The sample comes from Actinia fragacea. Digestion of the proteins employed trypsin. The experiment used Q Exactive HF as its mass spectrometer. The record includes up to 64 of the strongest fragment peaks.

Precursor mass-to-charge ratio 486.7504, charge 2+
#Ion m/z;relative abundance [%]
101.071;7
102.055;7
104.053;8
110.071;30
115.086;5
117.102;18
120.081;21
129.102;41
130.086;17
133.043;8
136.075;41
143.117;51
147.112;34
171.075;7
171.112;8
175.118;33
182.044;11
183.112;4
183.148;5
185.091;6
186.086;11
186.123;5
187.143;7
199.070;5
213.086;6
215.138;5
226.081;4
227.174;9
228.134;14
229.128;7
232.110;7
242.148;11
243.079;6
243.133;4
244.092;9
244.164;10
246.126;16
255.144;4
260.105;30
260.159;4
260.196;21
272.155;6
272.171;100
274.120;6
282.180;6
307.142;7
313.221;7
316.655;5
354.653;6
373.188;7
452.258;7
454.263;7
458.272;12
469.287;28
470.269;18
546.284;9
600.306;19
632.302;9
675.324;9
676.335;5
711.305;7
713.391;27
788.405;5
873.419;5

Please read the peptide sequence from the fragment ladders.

The neutral mass calculated from the precursor m/z 486.7504 and charge 2+ is 971.486 Da.

y series, read from the C-terminus, beginning at water plus a proton (19.018):
y1 175.118: +156.100 = R
y2 272.171: +97.053 = P
y(n) 600.306: +328.135 = a gap, left open
y(n) 713.391: +113.085 = L/I
y(n) 873.419: +160.028 = C(+57.02)
MH+ - last y ion: 99.07 = V

b series | from N-terminus | start H+ (1.007):
b2 260.105: +259.098 = a mass that would fit C(+57.02) + V, or M + Q
b3 373.188: +113.083 = L/I

The steps fix VC[Carbamidomethyl]L{328.135}PR, where a mass stands for residues that they leave open. Mass does not tell L from I, so L stands for either.

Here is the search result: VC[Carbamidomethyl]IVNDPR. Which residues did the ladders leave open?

328.135 = VND (calculated 328.138)
The whole peptide comes to 971.486 Da, against 971.486 measured.

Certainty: secure, 98%
Annotation: 133.043 (imm. C(cam)) | 175.118 (y1) | 232.110 (a2) | 255.144 (y2-NH3) | 260.105 (b2) | 272.171 (y2) | 373.188 (b3) | 600.306 (y5) | 713.391 (y6) | 873.419 (y7)